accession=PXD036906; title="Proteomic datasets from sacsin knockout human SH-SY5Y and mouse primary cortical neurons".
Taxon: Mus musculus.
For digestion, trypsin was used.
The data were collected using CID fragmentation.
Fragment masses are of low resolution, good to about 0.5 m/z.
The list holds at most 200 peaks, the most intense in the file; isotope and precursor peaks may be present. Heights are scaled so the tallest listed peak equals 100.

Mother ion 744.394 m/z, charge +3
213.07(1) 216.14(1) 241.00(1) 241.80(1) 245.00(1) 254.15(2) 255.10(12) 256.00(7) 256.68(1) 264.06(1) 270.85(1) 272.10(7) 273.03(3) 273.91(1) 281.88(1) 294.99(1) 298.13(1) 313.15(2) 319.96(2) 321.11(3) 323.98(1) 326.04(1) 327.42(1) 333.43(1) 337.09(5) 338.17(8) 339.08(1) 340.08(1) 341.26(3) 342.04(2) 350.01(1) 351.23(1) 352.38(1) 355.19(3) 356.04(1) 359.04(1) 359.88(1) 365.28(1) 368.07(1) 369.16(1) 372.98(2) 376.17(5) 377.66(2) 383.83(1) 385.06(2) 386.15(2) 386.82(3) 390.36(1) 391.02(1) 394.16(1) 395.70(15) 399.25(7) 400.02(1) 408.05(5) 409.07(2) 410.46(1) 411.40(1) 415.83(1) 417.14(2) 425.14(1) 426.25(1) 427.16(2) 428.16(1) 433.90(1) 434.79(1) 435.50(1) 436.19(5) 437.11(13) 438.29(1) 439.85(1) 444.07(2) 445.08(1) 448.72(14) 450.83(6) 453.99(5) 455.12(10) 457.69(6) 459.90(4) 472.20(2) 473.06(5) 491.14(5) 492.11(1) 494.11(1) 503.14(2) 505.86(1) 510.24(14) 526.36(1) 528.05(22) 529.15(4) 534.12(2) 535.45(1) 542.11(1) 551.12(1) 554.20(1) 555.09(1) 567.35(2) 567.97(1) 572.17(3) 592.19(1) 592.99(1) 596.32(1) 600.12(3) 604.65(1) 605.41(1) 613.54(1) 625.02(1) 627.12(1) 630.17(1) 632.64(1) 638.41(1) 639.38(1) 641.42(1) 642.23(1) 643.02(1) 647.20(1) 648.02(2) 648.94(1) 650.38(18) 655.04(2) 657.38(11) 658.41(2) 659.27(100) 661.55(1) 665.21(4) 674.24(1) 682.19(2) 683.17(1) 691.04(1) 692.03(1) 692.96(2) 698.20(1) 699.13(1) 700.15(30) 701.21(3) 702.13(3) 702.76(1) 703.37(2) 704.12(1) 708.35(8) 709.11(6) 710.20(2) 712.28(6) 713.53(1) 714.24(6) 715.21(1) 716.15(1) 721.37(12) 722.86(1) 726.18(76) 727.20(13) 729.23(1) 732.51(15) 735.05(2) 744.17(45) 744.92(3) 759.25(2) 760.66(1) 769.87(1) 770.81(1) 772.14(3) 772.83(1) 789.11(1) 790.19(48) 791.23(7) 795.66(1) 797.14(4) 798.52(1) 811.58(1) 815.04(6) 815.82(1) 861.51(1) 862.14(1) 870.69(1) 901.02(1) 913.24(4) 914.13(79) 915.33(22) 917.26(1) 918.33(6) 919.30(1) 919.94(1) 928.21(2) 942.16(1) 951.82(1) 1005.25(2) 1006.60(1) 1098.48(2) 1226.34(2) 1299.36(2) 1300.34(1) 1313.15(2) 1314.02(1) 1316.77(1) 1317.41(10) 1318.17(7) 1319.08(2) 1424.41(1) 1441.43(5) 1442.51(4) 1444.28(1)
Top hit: [TMT6plex]-NQQNTVPSQSQPTTDK[TMT6plex]
Posterior probability: 99%
Monoisotopic mass: 2230.1595 Da | Backbone bonds with an ion: 9 of 15 | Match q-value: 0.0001 | Source protein: Ankyrin repeat and LEM domain-containing protein 2 (Ankle2, Q6P1H6) | Species: Mus musculus | Observed mass: 2230.160 Da | Order taken from the database: N1-Q3, P7-S8, Q9-S10, P12-T14
Peaks accounted for: y10²⁺ at 659.27 | b6 at 914.13 | y5 at 790.19 | y11-H2O²⁺ or y11-NH3²⁺ at 700.15 | b6 M+1 at 915.33 | y10-H2O²⁺ at 650.38 | y5²⁺ at 395.70 | b11²⁺ at 721.37 | b10²⁺ at 657.38 | b2-NH3 at 455.12 | y10 at 1317.41 | y5 M+1 at 791.23 | b11-H2O²⁺ at 712.28 | b4 at 714.24 | y6 at 918.33 | b5 at 815.04 | y2-H2O at 473.06 | y1 at 376.17 | b2-H2O at 453.99 | y2 at 491.14 | b11 at 1441.43 | b11 M+1 at 1442.51 | b5-H2O at 797.14 | y5-H2O at 772.14 | a3 at 572.17 | b3 at 600.12 | y8²⁺ at 567.35 | a2 at 444.07 | y6 M+1 at 919.30 | b4 M+1 at 715.21 | y2 M+1 at 492.11